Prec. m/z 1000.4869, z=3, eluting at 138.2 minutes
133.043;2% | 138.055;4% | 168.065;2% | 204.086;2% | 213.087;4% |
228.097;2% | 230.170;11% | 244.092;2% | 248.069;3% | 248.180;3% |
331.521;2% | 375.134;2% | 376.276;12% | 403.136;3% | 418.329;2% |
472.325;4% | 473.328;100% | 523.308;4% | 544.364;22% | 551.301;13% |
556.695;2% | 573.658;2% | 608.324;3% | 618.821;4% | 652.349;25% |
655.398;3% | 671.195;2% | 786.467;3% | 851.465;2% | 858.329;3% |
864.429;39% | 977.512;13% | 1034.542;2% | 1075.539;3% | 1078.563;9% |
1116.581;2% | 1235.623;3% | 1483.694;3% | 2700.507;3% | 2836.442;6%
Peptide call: [TMT6plex]-TGYTPDITGTSC[Carbamidomethyl]VDLNEC[Carbamidomethyl]NQAPK[TMT6plex] (confident)
Chemical formula: C120[13C]8H205N31[15N]2O45S2
Share of listed intensity explained: 84%
Cleavages seen: 11 of 22
Neutral mass: 2998.439 Da
Order not shown by the fragments: T1-Y3, P5-D6, G9-C12, V13-N16, E17-C18, N19-Q20
Peak identities:
m/z 376.276: y1
m/z 473.328: y2
m/z 544.364: y3
m/z 786.467: y5
m/z 1075.539: y7
m/z 551.301: b3
m/z 652.349: b4
m/z 864.429: b6
m/z 977.512: b7
m/z 1078.563: b8
m/z 1483.694: b12
m/z 655.398: y4-NH3
m/z 523.308: a3
m/z 213.087: internal PD
m/z 244.092: internal NE
m/z 248.069: internal SC[Carbamidomethyl]
m/z 375.134: internal C[Carbamidomethyl]VD
m/z 403.136: internal C[Carbamidomethyl]NQ
m/z 133.043: imm(C(cam))
m/z 230.170: intact tag

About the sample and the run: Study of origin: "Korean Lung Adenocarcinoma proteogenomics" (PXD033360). Organism of origin: Homo sapiens. The sample: material: lung tissue; clinical group: never-smoker lung adenocarcinoma without EGFR or ALK alteration; extract: tryptic peptides, high-pH reversed-phase fraction, global proteome; fraction: 5. Protein digestion was performed with trypsin. These are HCD spectra acquired on Q Exactive.